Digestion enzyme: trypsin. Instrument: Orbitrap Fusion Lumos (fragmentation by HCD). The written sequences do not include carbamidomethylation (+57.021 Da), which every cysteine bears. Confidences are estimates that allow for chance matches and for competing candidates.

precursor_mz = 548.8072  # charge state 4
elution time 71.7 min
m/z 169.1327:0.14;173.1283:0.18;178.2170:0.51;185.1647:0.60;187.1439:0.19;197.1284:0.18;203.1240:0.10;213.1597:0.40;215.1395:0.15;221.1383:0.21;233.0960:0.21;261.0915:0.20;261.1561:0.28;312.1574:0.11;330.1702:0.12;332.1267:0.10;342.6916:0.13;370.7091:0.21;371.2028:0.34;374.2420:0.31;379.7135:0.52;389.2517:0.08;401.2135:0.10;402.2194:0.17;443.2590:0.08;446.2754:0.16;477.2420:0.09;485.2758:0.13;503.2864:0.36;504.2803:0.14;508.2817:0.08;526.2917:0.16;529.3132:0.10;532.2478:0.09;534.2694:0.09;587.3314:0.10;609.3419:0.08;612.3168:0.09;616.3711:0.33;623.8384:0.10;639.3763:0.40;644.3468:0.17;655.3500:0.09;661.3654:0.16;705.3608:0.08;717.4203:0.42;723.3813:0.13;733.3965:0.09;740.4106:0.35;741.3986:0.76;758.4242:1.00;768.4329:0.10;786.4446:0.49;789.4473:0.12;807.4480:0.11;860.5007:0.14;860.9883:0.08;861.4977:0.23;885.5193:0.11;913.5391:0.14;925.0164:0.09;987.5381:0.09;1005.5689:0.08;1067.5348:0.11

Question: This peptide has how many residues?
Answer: It has 20 residues.

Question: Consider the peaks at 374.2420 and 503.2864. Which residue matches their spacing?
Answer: They sit 129.0444 apart, and that matches glutamate (E) (residue mass 129.0426).

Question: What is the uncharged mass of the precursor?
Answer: 2191.200 Da, the result of (m/z minus 1.00728) times 4.

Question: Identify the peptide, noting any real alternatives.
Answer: IVMEAAAK(+114.04)HLTPVTLELGGK
Estimated confidence: 0.99
Not ruled out: n/a

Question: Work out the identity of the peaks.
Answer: 261.1561 -> y3, 374.2420 -> y4, 503.2864 -> y5, 616.3711 -> y6, 717.4203 -> y7, 913.5391 -> y9, 789.4473 -> y14++, 860.5007 -> y16++, 925.0164 -> y17++, 213.1597 -> b2, 526.2917 -> b14+++, 485.2758 -> y5-H2O, 185.1647 -> a2, 332.1267 -> int MEA

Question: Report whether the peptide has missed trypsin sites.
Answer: No missed cleavages.